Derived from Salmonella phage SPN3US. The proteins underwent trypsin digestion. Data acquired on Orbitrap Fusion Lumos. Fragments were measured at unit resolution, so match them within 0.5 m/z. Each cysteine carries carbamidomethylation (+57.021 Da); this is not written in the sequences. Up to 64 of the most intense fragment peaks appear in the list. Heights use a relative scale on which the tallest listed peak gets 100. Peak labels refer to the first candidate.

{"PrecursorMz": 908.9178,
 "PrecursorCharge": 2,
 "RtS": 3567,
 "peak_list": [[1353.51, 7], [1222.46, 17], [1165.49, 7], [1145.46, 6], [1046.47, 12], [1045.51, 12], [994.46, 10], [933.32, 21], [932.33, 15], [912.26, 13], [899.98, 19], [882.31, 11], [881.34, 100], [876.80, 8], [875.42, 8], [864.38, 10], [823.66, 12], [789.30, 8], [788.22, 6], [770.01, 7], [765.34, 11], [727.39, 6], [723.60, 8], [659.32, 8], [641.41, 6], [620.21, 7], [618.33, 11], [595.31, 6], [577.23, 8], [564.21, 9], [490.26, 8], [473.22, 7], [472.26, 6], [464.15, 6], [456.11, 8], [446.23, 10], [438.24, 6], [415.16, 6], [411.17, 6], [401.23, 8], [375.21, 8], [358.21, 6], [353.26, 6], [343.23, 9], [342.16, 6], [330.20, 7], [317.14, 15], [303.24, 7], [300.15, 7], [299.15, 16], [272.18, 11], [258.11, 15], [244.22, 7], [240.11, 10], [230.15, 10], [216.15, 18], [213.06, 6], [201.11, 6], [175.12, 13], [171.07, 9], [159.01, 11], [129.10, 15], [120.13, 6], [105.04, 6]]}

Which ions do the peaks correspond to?
mz,ion
175.12,y1
564.21,y5
727.39,y6
881.34,y8
994.46,y9
1165.49,y11
1222.46,y12
1353.51,y13
216.15,b2
317.14,b3
464.15,b4
595.31,b5
272.18,y2-17
864.38,y8-17
299.15,b3-18
446.23,b4-18
577.23,b5-18
899.98,prec-18(2+)
120.13,imm. F
882.31,y8 iso1

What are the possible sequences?
SQTFMGGNIPGYSSTNR 99%

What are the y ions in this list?
y1, y5, y6, y8, y9, y11, y12 and y13.

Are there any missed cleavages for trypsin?
The peptide contains none.

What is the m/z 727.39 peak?
The peak at m/z 727.39 is y6: the last 6 residues (YSSTNR), charge 1+.

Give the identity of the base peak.
The peak at m/z 881.34 is y8: the last 8 residues (PGYSSTNR), charge 1+.